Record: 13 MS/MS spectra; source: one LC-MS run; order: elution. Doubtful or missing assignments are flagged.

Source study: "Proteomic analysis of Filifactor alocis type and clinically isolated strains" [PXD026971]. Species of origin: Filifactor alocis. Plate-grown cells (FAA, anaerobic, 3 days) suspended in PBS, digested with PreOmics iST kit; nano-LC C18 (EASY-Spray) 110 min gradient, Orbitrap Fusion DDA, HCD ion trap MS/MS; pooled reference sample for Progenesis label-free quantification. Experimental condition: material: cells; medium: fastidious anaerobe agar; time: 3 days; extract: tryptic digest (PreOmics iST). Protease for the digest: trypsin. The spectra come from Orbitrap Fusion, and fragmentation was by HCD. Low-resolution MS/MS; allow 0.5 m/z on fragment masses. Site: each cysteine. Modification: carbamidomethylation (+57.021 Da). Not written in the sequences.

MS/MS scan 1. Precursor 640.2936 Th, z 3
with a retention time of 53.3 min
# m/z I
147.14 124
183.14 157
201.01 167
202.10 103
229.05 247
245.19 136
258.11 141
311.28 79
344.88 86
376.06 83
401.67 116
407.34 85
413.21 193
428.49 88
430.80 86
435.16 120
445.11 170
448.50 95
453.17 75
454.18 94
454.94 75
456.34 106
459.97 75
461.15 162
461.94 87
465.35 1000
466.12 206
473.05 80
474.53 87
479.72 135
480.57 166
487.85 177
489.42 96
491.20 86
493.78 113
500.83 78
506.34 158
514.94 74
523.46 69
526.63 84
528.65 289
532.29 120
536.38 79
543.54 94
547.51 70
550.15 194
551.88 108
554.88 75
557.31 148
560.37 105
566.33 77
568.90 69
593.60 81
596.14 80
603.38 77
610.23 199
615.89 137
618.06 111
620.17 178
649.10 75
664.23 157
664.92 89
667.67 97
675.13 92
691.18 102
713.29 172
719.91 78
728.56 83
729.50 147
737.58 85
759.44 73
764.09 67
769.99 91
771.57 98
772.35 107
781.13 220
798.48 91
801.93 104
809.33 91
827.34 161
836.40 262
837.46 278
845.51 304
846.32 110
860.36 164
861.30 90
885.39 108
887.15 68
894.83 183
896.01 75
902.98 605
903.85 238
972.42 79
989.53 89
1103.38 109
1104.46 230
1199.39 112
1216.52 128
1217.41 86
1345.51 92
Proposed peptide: IDESQELNEFYHHEK as its M+1 isotope
Conf.: 0.99
Monoisotopic mass: 1916.8541 Da | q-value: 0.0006 | Residues the ladder does not order: H13-E14
Annotation: 147.14 -> y_1, 413.21 -> y_3, 550.15 -> y_4, 713.29 -> y_5, 860.36 -> y_6, 430.80 -> y_6^2, 989.53 -> y_7, 1103.38 -> y_8, 1216.52 -> y_9, 1345.51 -> y_10, 737.58 -> y_11^2, 781.13 -> y_12^2, 845.51 -> y_13^2, 902.98 -> y_14^2, 229.05 -> b_2, 445.11 -> b_4, 465.35 -> b_8^2, 603.38 -> b_10^2, 258.11 -> y_2-H2O, 972.42 -> y_7-NH3, 456.34 -> b_8-H2O^2, 201.01 -> a_2, 861.30 -> y_6+i, 1217.41 -> y_9+i

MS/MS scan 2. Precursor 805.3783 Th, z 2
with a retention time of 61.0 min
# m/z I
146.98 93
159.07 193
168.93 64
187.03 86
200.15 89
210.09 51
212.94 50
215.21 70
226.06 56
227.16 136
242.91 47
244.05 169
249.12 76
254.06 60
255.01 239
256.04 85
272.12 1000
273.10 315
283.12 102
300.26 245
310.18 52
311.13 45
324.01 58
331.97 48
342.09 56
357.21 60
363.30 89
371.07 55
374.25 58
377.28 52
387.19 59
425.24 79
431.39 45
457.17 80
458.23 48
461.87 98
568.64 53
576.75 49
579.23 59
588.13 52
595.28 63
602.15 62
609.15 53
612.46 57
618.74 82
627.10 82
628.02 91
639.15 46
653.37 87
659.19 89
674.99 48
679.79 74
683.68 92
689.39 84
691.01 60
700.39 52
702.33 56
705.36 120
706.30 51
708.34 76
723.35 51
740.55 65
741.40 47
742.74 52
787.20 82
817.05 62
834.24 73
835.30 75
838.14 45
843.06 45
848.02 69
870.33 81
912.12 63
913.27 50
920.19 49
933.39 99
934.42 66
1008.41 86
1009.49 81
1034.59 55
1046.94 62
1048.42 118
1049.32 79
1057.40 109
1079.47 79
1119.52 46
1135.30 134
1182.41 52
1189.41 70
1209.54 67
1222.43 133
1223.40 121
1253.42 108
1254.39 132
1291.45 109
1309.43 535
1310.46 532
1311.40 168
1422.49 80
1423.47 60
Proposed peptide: WISSSDVENEVSEK as its M+1 isotope
Conf.: 0.99
Monoisotopic mass: 1607.7315 Da | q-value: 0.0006 | Residues the ladder does not order: N9-E13
Annotation: 146.98 -> y_1, 705.36 -> y_6, 834.24 -> y_7, 933.39 -> y_8, 1048.42 -> y_9, 1135.30 -> y_10, 1222.43 -> y_11, 1309.43 -> y_12, 1422.49 -> y_13, 300.26 -> b_2, 387.19 -> b_3, 1291.45 -> y_12-H2O, 659.19 -> b_6-NH3, 272.12 -> a_2, 706.30 -> y_6+i, 934.42 -> y_8+i, 1049.32 -> y_9+i, 1223.40 -> y_11+i, 1310.46 -> y_12+i, 1423.47 -> y_13+i

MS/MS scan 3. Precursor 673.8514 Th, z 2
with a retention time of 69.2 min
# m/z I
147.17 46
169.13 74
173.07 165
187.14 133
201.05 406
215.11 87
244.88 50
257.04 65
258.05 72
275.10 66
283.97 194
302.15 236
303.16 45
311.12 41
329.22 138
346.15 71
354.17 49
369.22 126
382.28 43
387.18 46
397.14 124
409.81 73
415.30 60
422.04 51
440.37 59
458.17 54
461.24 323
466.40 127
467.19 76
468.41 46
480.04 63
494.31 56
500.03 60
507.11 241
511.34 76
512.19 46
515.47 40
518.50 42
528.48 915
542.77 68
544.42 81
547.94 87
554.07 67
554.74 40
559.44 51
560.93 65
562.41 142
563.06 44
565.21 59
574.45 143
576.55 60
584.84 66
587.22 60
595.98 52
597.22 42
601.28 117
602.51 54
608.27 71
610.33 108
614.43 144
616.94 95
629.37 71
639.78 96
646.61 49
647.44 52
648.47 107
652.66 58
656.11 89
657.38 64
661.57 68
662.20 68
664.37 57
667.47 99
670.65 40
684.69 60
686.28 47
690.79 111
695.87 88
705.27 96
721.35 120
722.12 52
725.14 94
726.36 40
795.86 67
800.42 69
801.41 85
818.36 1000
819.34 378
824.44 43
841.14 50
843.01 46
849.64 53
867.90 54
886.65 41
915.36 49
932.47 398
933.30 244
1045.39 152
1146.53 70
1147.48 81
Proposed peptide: AETLNPFLN[Deamidated]AQK
Conf.: 0.99
Monoisotopic mass: 1345.6878 Da | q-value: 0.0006 | Residues the ladder does not order: A1-E2, F7-L8
Annotation: 147.17 -> y_1, 275.10 -> y_2, 346.15 -> y_3, 461.24 -> y_4, 721.35 -> y_6, 818.36 -> y_7, 932.47 -> y_8, 1146.53 -> y_10, 201.05 -> b_2, 302.15 -> b_3, 415.30 -> b_4, 329.22 -> y_3-NH3, 800.42 -> y_7-H2O, 801.41 -> y_7-NH3, 397.14 -> b_4-H2O, 608.27 -> b_6-H2O, 173.07 -> a_2, 387.18 -> a_4, 819.34 -> y_7+i, 933.30 -> y_8+i

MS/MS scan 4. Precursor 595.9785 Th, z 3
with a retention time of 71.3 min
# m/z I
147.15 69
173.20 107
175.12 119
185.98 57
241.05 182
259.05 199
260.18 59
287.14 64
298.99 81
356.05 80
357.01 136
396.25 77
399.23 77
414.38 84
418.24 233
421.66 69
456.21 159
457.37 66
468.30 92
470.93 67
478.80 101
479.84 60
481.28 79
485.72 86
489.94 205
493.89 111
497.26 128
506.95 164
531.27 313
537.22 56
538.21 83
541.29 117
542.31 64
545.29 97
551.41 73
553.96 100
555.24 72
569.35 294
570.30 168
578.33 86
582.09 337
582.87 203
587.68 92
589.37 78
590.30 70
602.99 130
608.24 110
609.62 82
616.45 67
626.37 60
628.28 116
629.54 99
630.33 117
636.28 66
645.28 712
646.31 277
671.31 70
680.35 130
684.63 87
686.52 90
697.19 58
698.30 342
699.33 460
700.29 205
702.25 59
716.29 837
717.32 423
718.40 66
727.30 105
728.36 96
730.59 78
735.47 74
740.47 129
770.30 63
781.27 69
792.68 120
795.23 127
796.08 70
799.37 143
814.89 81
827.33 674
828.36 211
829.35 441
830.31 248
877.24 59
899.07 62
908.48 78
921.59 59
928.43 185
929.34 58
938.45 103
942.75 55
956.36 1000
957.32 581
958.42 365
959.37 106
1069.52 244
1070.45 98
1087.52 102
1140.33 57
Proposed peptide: RLEGLEEELANLNER as its M+1 isotope
Conf.: 0.99
Monoisotopic mass: 1783.9064 Da | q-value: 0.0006 | Residues the ladder does not order: L2-E3, N13-E14
Annotation: 175.12 -> y_1, 418.24 -> y_3, 531.27 -> y_4, 645.28 -> y_5, 716.29 -> y_6, 829.35 -> y_7, 1087.52 -> y_9, 814.89 -> y_14^2, 399.23 -> b_3, 456.21 -> b_4, 569.35 -> b_5, 698.30 -> b_6, 827.33 -> b_7, 414.38 -> b_7^2, 956.36 -> b_8, 478.80 -> b_8^2, 1069.52 -> b_9, 287.14 -> y_2-NH3, 680.35 -> b_6-H2O, 541.29 -> a_5, 628.28 -> y_5-NH3 or b_11^2, 457.37 -> b_4+i, 646.31 -> y_5+i, 717.32 -> y_6+i, 828.36 -> b_7+i, 830.31 -> y_7+i, 957.32 -> b_8+i, 1070.45 -> b_9+i

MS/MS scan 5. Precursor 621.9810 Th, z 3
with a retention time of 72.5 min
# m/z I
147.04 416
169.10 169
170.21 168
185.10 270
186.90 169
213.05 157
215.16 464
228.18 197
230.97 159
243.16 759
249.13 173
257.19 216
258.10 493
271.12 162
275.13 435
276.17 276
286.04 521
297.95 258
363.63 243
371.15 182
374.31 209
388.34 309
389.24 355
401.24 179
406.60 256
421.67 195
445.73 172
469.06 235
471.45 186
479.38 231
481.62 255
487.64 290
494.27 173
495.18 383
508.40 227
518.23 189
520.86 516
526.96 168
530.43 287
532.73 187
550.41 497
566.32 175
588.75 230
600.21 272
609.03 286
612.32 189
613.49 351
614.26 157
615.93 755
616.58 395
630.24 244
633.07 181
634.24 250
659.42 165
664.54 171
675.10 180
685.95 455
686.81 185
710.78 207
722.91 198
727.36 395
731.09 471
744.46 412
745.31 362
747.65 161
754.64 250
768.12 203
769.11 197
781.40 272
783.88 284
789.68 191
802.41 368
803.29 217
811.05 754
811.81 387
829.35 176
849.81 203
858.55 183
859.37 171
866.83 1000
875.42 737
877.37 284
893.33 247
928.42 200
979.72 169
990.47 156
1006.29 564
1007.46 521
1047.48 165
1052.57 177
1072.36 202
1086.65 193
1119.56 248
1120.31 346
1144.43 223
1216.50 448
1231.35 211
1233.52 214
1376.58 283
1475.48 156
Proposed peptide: IESYHFDNLQELVQK as its M+1 isotope
Conf.: 0.99
Monoisotopic mass: 1861.9210 Da | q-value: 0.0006 | Residues the ladder does not order: S3-Y4, D7-N8, Q10-E11
Annotation: 147.04 -> y_1, 275.13 -> y_2, 374.31 -> y_3, 744.46 -> y_6, 1086.65 -> y_9, 1233.52 -> y_10, 685.95 -> y_11^2, 811.05 -> y_13^2, 875.42 -> y_14^2, 243.16 -> b_2, 630.24 -> b_5, 389.24 -> b_6^2, 1006.29 -> b_8, 1119.56 -> b_9, 1376.58 -> b_11, 257.19 -> y_2-H2O, 612.32 -> b_5-H2O, 215.16 -> a_2, 615.93 -> precursor-H2O^3

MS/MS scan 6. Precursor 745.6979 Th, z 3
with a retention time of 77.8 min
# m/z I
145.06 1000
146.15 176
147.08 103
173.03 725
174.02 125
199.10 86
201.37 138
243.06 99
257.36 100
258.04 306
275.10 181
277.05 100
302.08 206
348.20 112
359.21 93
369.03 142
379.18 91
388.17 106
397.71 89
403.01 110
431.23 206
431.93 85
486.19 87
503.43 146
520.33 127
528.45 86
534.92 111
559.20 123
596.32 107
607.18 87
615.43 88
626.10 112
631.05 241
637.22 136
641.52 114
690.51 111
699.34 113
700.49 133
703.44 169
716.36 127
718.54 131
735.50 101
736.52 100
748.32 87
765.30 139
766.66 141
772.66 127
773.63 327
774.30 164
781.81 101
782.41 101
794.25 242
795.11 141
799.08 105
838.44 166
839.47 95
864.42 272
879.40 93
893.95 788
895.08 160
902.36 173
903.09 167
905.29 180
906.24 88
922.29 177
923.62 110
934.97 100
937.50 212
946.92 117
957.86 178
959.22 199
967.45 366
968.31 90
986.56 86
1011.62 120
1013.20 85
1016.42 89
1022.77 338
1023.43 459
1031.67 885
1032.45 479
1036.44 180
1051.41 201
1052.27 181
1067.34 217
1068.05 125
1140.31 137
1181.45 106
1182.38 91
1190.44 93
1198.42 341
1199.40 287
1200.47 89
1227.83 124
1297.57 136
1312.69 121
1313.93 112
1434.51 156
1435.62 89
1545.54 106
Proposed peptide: TAEEQIQHVFEQYQDIQK as its M+1 isotope
Conf.: 0.99
Monoisotopic mass: 2233.0651 Da | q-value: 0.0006 | Residues the ladder does not order: Y13-D15, Q17-K18
Annotation: 275.10 -> y_2, 388.17 -> y_3, 794.25 -> y_6, 922.29 -> y_7, 1051.41 -> y_8, 1198.42 -> y_9, 1297.57 -> y_10, 1434.51 -> y_11, 781.81 -> y_12^2, 838.44 -> y_13^2, 902.36 -> y_14^2, 967.45 -> y_15^2, 1031.67 -> y_16^2, 1067.34 -> y_17^2, 173.03 -> b_2, 302.08 -> b_3, 431.23 -> b_4, 559.20 -> b_5, 937.50 -> b_8, 1036.44 -> b_9, 1312.69 -> b_11, 258.04 -> y_2-NH3, 486.19 -> y_4-NH3, 145.06 -> a_2, 795.11 -> y_6+i, 1199.40 -> y_9+i, 1435.62 -> y_11+i

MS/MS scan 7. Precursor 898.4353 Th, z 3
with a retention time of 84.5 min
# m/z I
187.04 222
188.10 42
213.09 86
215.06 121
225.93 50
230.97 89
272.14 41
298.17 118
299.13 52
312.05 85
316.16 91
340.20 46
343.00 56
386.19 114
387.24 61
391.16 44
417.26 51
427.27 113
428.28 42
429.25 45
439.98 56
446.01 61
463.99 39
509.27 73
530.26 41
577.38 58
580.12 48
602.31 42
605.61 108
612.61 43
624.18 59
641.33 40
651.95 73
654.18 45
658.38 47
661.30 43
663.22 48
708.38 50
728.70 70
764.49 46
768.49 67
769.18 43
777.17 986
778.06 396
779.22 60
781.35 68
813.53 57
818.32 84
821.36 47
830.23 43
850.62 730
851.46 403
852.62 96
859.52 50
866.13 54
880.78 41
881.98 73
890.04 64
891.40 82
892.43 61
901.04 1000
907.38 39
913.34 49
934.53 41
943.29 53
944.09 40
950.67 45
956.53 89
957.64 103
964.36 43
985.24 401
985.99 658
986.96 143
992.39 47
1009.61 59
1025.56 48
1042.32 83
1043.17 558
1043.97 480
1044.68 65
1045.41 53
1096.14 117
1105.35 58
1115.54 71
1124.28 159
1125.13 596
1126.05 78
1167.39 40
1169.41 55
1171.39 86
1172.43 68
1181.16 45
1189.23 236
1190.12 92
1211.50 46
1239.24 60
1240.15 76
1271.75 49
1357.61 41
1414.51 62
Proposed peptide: DVTEYDGIVFPGGMPGATNLRDNPR as its M+2 isotope
Conf.: 0.45
Also possible: DVTEYDGIVFPGGMPGATNLRDN[Deamidated]PR as its M+1 isotope, 0.35; DVTEYDGIVFPGGMPGATN[Deamidated]LRDNPR as its M+1 isotope, 0.15
Annotation, taking the likeliest candidate: 272.14 -> y_2, 386.19 -> y_3, 777.17 -> y_15^2, 850.62 -> y_16^2, 956.53 -> y_18^2, 985.24 -> y_19^2, 1042.32 -> y_20^2, 1124.28 -> y_21^2, 1239.24 -> y_23^2, 215.06 -> b_2, 316.16 -> b_3, 992.39 -> b_9, 818.32 -> b_16^2, 1096.14 -> b_21^2, 298.17 -> b_3-H2O, 187.04 -> a_2

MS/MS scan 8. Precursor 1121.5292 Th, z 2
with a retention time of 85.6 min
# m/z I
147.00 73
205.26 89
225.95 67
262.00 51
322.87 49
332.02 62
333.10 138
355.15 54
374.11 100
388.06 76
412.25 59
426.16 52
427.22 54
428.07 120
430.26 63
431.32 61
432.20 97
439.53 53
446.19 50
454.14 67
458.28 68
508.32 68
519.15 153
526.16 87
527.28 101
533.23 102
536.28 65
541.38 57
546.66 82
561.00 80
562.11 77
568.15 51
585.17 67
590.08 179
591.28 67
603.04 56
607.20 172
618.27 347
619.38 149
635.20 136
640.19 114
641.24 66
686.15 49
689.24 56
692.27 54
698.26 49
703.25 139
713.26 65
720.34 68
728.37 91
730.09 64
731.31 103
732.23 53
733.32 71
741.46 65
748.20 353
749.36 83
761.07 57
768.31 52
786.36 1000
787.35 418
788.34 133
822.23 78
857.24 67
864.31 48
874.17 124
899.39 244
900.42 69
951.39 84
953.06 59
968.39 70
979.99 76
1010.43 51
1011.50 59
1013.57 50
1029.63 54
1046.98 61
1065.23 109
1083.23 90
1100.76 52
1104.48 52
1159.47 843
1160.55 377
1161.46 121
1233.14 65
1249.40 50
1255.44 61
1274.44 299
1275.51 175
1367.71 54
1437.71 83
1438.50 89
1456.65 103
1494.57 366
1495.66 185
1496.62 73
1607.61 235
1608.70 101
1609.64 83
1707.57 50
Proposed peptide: GFGCNVIGYDPYLPQEVADK
Conf.: 0.99
Monoisotopic mass: 2241.0412 Da | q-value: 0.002 | Residues the ladder does not order: G1-V6, P11-Y12, Q15-E16, A18-D19
Annotation: 147.00 -> y_1, 333.10 -> y_3, 432.20 -> y_4, 689.24 -> y_6, 786.36 -> y_7, 899.39 -> y_8, 1159.47 -> y_10, 1274.44 -> y_11, 1437.71 -> y_12, 1494.57 -> y_13, 1607.61 -> y_14, 635.20 -> b_6, 748.20 -> b_7, 968.39 -> b_9, 1083.23 -> b_10, 1456.65 -> b_13, 768.31 -> y_7-H2O, 519.15 -> b_5-NH3, 731.31 -> b_7-NH3, 951.39 -> b_9-NH3, 1065.23 -> b_10-H2O, 1438.50 -> b_13-H2O, 607.20 -> a_6, 720.34 -> a_7, 732.23 -> b_7-NH3+i, 749.36 -> b_7+i, 787.35 -> y_7+i, 900.42 -> y_8+i, 1160.55 -> y_10+i, 1275.51 -> y_11+i, 1495.66 -> y_13+i, 1608.70 -> y_14+i

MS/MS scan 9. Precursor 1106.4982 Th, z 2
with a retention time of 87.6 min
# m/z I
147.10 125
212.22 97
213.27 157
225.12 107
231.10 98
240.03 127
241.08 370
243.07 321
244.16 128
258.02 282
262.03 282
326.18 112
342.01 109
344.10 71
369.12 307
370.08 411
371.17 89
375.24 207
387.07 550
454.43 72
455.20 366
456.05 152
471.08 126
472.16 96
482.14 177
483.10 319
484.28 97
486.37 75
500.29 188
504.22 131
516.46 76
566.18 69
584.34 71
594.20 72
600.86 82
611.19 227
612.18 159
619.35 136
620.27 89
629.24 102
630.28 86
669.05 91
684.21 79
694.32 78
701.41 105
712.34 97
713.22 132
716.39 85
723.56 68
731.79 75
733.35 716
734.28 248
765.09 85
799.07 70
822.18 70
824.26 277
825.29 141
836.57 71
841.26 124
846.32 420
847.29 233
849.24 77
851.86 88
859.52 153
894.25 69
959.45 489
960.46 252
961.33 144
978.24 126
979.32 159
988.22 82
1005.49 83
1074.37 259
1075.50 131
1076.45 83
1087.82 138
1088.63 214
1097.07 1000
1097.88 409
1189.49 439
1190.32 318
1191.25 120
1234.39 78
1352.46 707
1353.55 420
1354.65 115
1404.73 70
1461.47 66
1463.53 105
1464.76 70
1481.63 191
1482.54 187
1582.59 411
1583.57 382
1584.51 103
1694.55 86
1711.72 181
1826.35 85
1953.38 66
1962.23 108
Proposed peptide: QEELETEYDDLLNDEIDK as its M+1 isotope
Conf.: 0.99
Monoisotopic mass: 2209.9750 Da | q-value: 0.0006 | Residues the ladder does not order: Q1-E2
Annotation: 147.10 -> y_1, 262.03 -> y_2, 375.24 -> y_3, 504.22 -> y_4, 619.35 -> y_5, 733.35 -> y_6, 846.32 -> y_7, 959.45 -> y_8, 1074.37 -> y_9, 1189.49 -> y_10, 1352.46 -> y_11, 1481.63 -> y_12, 1582.59 -> y_13, 1711.72 -> y_14, 258.02 -> b_2, 387.07 -> b_3, 500.29 -> b_4, 629.24 -> b_5, 1463.53 -> y_12-H2O, 240.03 -> b_2-H2O, 241.08 -> b_2-NH3, 369.12 -> b_3-H2O, 370.08 -> b_3-NH3, 482.14 -> b_4-H2O, 483.10 -> b_4-NH3, 611.19 -> b_5-H2O, 712.34 -> b_6-H2O, 713.22 -> b_6-NH3, 841.26 -> b_7-H2O, 1234.39 -> b_10-H2O, 1461.47 -> b_12-NH3, 1097.07 -> precursor-H2O^2, 371.17 -> b_3-NH3+i, 484.28 -> b_4-NH3+i, 734.28 -> y_6+i, 847.29 -> y_7+i, 960.46 -> y_8+i, 1075.50 -> y_9+i, 1190.32 -> y_10+i, 1353.55 -> y_11+i, 1482.54 -> y_12+i, 1583.57 -> y_13+i

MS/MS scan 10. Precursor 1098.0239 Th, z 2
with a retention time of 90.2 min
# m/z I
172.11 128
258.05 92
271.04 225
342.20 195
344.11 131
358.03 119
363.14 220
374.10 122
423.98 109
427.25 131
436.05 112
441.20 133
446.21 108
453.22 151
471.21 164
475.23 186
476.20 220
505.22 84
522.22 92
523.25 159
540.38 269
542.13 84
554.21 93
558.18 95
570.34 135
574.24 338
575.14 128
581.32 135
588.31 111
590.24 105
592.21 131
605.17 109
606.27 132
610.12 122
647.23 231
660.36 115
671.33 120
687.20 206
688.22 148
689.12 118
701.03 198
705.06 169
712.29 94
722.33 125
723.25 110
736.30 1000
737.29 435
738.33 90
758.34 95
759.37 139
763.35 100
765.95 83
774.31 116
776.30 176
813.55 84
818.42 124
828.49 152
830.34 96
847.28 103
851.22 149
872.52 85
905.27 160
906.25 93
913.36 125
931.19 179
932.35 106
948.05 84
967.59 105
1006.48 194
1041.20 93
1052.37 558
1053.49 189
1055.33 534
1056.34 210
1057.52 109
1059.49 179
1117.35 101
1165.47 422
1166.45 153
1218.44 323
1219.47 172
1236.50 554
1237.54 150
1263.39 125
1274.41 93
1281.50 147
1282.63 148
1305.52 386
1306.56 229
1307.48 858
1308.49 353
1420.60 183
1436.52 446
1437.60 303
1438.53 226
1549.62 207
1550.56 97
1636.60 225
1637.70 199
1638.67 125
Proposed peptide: GNVSTVSIMSYGFDPYLSEK as its M+1 isotope
Conf.: 0.99
Monoisotopic mass: 2193.0300 Da | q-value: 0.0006 | Residues the ladder does not order: G1-N2, T5-V6, G12-F13, P15-Y16, S18-K20
Annotation: 363.14 -> y_3, 476.20 -> y_4, 736.30 -> y_6, 851.22 -> y_7, 1055.33 -> y_9, 1218.44 -> y_10, 1305.52 -> y_11, 1436.52 -> y_12, 1549.62 -> y_13, 1636.60 -> y_14, 172.11 -> b_2, 271.04 -> b_3, 358.03 -> b_4, 558.18 -> b_6, 758.34 -> b_8, 258.05 -> y_2-H2O, 441.20 -> b_5-H2O, 737.29 -> y_6+i, 1056.34 -> y_9+i, 1219.47 -> y_10+i, 1306.56 -> y_11+i, 1437.60 -> y_12+i, 1550.56 -> y_13+i, 1637.70 -> y_14+i

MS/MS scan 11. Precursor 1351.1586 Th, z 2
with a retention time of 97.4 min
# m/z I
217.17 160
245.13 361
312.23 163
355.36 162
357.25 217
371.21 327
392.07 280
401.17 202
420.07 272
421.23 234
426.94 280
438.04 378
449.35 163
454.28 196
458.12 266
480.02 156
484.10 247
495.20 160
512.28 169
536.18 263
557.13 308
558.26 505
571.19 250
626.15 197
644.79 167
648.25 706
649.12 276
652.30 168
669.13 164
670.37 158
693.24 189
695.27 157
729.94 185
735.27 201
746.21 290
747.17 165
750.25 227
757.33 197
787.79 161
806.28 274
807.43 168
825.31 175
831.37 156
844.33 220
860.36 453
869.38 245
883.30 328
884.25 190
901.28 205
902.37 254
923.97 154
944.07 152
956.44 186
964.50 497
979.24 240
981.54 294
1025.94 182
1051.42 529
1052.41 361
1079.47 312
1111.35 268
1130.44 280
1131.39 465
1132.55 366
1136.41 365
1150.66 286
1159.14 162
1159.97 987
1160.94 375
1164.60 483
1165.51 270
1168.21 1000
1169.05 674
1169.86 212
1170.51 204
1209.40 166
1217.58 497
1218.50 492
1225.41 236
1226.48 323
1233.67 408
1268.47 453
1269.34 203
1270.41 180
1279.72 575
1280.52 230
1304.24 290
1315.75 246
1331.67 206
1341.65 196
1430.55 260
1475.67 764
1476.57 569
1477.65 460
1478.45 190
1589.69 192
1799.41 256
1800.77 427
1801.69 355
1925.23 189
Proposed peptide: AYMPM[Oxidation]FGSPLNPVDISGTASPIQYK as its M+1 isotope
Conf.: 0.75
Also possible: AYM[Oxidation]PMFGSPLNPVDISGTASPIQYK as its M+1 isotope, 0.20
Annotation, taking the likeliest candidate: 438.04 -> y_3, 648.25 -> y_5, 735.27 -> y_6, 806.28 -> y_7, 964.50 -> y_9, 1051.42 -> y_10, 1164.60 -> y_11, 1279.72 -> y_12, 1475.67 -> y_14, 1589.69 -> y_15, 944.07 -> y_18^2, 1168.21 -> y_22^2, 1233.67 -> y_23^2, 757.33 -> b_6, 901.28 -> b_8, 1111.35 -> b_10, 1225.41 -> b_11, 420.07 -> y_3-H2O, 217.17 -> b_2-H2O, 883.30 -> b_8-H2O, 1341.65 -> precursor-H2O^2, 649.12 -> y_5+i, 807.43 -> y_7+i, 884.25 -> b_8-H2O+i, 1052.41 -> y_10+i, 1165.51 -> y_11+i, 1476.57 -> y_14+i

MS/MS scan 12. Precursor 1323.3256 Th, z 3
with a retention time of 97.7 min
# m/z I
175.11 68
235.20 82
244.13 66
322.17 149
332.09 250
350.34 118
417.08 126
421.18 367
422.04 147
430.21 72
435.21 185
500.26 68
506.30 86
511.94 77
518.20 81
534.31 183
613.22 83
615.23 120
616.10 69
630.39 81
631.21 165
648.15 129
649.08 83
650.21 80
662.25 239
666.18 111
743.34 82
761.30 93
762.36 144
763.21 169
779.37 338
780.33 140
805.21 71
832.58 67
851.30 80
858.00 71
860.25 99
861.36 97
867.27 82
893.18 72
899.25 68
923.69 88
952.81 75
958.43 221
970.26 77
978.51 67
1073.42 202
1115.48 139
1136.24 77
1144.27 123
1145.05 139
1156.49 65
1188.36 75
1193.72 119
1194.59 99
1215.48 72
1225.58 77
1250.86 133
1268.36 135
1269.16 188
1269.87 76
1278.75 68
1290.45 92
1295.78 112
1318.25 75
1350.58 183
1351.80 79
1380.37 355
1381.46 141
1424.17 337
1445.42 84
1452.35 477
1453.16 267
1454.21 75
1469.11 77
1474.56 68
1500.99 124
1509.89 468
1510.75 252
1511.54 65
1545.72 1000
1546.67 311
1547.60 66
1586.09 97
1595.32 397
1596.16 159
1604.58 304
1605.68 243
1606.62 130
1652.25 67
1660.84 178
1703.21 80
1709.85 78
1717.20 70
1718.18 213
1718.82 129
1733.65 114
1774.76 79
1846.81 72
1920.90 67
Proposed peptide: VSYAINMVAN[Deamidated]GSPYIVQNQALKPFATDDGYTYLSVR as its M+1 isotope
Conf.: 0.80
Also possible: VSYAINMVANGSPYIVQN[Deamidated]QALKPFATDDGYTYLSVR as its M+1 isotope, 0.05
Annotation, taking the likeliest candidate: 175.11 -> y_1, 958.43 -> y_8, 1073.42 -> y_9, 1188.36 -> y_10, 1604.58 -> y_14, 923.69 -> y_16^2, 1144.27 -> y_20^2, 763.21 -> y_20^3, 1193.72 -> y_21^2, 1380.37 -> y_24^2, 1424.17 -> y_25^2, 1452.35 -> y_26^2, 1509.89 -> y_27^2, 1545.72 -> y_28^2, 1717.20 -> y_31^2, 421.18 -> b_4, 534.31 -> b_5, 648.15 -> b_6, 779.37 -> b_7, 332.09 -> b_3-H2O, 631.21 -> b_6-NH3, 761.30 -> b_7-H2O, 322.17 -> a_3, 506.30 -> a_5, 422.04 -> b_4+i, 780.33 -> b_7+i, 1605.68 -> y_14+i

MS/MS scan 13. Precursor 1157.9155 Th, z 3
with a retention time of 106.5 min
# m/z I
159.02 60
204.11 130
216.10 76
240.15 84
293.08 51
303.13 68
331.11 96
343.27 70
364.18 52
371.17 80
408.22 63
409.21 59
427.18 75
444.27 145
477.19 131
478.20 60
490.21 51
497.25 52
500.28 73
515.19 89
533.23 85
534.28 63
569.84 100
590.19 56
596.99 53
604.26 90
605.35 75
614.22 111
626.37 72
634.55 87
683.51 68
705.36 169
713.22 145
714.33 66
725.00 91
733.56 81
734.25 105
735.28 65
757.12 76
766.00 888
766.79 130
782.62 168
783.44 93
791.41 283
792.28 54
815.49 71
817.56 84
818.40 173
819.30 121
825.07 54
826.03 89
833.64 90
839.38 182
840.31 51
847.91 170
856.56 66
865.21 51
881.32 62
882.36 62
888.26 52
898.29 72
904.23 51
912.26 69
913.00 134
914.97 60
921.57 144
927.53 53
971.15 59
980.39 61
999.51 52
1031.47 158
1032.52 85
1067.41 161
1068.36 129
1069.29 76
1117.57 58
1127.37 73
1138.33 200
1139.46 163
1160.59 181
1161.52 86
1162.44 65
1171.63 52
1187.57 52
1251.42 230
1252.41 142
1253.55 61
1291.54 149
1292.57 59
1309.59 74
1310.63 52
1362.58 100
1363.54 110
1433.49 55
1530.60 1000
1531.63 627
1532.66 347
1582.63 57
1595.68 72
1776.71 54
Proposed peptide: KITM[Oxidation]DEFWALNTDIFVPAAMENVLTAETVGK as its M+1 isotope
Conf.: 0.99
Monoisotopic mass: 3469.7149 Da | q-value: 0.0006 | Residues the ladder does not order: K1-T3, D5-E6, N11-D13, P17-A18, N22-V23, E27-V29, G30-K31
Annotation: 204.11 -> y_2, 533.23 -> y_5, 604.26 -> y_6, 705.36 -> y_7, 818.40 -> y_8, 1031.47 -> y_10, 1160.59 -> y_11, 1291.54 -> y_12, 1362.58 -> y_13, 1530.60 -> y_15, 766.00 -> y_15^2, 815.49 -> y_16^2, 1776.71 -> y_17, 343.27 -> b_3, 490.21 -> b_4, 734.25 -> b_6, 881.32 -> b_7, 1067.41 -> b_8, 1138.33 -> b_9, 569.84 -> b_9^2, 1251.42 -> b_10, 626.37 -> b_10^2, 791.41 -> b_13^2, 847.91 -> b_14^2, 921.57 -> b_15^2, 971.15 -> b_16^2, 515.19 -> y_5-H2O, 159.02 -> W immonium, 735.28 -> b_6+i, 1032.52 -> y_10+i, 1068.36 -> b_8+i, 1139.46 -> b_9+i, 1161.52 -> y_11+i, 1252.41 -> b_10+i, 1292.57 -> y_12+i, 1531.63 -> y_15+i